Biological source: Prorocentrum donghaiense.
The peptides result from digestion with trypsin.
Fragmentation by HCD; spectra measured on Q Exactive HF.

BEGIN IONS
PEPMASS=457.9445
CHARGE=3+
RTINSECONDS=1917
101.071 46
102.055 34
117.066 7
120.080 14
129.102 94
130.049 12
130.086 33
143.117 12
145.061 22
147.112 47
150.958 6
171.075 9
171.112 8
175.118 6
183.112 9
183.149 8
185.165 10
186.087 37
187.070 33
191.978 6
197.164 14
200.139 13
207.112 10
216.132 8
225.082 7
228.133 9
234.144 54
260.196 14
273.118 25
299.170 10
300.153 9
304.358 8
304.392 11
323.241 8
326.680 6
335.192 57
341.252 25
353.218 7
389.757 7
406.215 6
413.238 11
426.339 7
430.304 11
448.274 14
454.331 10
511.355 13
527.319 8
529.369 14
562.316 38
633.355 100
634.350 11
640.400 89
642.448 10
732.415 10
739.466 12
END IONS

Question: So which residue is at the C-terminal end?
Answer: Residue: lysine (K).

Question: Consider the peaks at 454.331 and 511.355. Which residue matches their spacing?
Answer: The interval measures 57.024 and matches glycine (G), residue mass 57.021.

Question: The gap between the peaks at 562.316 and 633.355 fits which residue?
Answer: Gap 71.039: alanine (A), residue mass 71.037.

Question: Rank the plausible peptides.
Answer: KVIIGEVANLTSK
Confidence: 0.99

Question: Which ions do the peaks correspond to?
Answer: [(147.112, "y1"), (234.144, "y2"), (335.192, "y3"), (448.274, "y4"), (562.316, "y5"), (633.355, "y6"), (732.415, "y7"), (341.252, "b3"), (454.331, "b4"), (511.355, "b5"), (640.400, "b6"), (739.466, "b7"), (129.102, "y1-H2O"), (130.086, "y1-NH3"), (216.132, "y2-H2O"), (323.241, "b3-H2O"), (426.339, "a4"), (143.117, "IG-CO internal"), (171.112, "IG internal"), (186.087, "AN internal"), (187.070, "GE internal"), (200.139, "NL-CO internal"), (228.133, "NL internal"), (299.170, "ANL internal"), (300.153, "IGE internal"), (413.238, "IIGE internal"), (102.055, "imm E")]

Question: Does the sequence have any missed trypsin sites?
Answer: Yes: after K1 (1 in all).

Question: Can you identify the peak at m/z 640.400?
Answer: Peak at m/z 640.400, assigned b6: the first 6 residues (KVIIGE), charge 1+.